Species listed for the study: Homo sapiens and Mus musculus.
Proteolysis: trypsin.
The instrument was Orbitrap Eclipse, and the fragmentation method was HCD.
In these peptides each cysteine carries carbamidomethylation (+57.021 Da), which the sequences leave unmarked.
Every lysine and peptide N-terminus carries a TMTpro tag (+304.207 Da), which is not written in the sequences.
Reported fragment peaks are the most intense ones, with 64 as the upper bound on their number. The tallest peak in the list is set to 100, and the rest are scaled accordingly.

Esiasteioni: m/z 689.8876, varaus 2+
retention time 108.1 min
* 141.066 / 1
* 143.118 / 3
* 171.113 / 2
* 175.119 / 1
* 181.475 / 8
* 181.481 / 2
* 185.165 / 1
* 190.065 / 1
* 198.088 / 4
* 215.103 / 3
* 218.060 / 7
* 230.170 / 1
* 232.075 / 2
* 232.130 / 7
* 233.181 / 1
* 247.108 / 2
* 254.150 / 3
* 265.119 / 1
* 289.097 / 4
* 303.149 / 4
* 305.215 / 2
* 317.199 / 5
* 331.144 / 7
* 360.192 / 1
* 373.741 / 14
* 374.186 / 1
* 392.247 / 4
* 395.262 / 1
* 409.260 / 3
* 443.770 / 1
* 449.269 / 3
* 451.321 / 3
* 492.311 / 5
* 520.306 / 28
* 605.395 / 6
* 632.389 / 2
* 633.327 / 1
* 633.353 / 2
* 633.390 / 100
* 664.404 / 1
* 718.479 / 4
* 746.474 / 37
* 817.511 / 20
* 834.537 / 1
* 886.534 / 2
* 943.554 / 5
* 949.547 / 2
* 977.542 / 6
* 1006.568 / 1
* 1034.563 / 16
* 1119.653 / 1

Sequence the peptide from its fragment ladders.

The neutral mass calculated from the precursor m/z 689.8876 and charge 2+ is 1377.761 Da.

Start at 1.007 (a proton) and follow the b series from the N-terminus:
b1 392.247: +391.240 = S with the terminal +304.21
b2 449.269: +57.022 = G
b3 520.306: +71.037 = A
b4 633.390: +113.084 = L/I
b5 746.474: +113.084 = L/I
b6 817.511: +71.037 = A
b7 977.542: +160.031 = C(+57.02)
b8 1034.563: +57.021 = G
How far from the last b ion to MH+ minus water? 326.19 = unidentified residues

Putting the steps together: SGALLACG[gap 326.19]. This is not a full sequence. Each L may be isoleucine.

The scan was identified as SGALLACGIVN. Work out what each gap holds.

- IVN: calculated 326.195, observed 326.19
Its calculated mass is 1377.761 Da, and the precursor gives 1377.761.

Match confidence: 0.99
Annotated peaks: int GI-CO 143.12, int GI 171.11, int CG-CO 190.07, y2-NH3 215.10, int CG 218.06, int AC 232.08, y2 232.13, int ACG 289.10, intact tag 305.22, int CGI 331.14, b1 392.25, b2 449.27, a3 492.31, b3 520.31, a4 605.40, b4 633.39, a5 718.48, b5 746.47, b6 817.51, a7 949.55, b7 977.54, a8 1006.57, b8 1034.56